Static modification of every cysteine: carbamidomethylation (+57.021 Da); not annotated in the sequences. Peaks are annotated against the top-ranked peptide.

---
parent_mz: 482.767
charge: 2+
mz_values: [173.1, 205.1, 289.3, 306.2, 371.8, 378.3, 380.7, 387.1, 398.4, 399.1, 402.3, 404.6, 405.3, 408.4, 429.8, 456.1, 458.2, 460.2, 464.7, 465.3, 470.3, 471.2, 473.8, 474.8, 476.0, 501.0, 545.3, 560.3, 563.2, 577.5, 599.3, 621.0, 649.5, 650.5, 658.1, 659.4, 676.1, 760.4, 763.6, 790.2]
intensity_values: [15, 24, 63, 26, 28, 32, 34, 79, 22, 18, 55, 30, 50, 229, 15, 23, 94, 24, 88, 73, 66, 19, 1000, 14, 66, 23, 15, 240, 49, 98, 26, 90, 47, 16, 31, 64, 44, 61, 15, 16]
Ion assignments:
| m/z | ion |
|---|---|
| 289.3 | y2 |
| 402.3 | y3 |
| 560.3 | y5 |
| 659.4 | y6 |
| 760.4 | y7 |
| 380.7 | y7++ |
| 205.1 | b2 |
| 306.2 | b3 |
| 405.3 | b4 |
| 563.2 | b6 |
| 387.1 | b4-H2O |
| 458.2 | b5-H2O |
| 545.3 | b6-H2O |
| 473.8 | precursor-H2O++ |
First choice: GFTVASLNR
Probability: 0.99
PTMs: none; Formula: C42H69N13O13; Bond coverage: 5 of 8; Measured neutral mass: 963.519 Da; Residues whose order the peaks leave open: G1-F2, A5-S6, N8-R9

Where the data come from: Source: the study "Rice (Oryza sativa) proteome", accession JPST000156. The material is from Oryza sativa. The sample: material: undifferentiated cultured cells; extract: tryptic digest; fraction: IEF fraction 5. Digestion was done with trypsin. These spectra were measured on LTQ Orbitrap. MS2 resolution: low (0.5 m/z tolerance).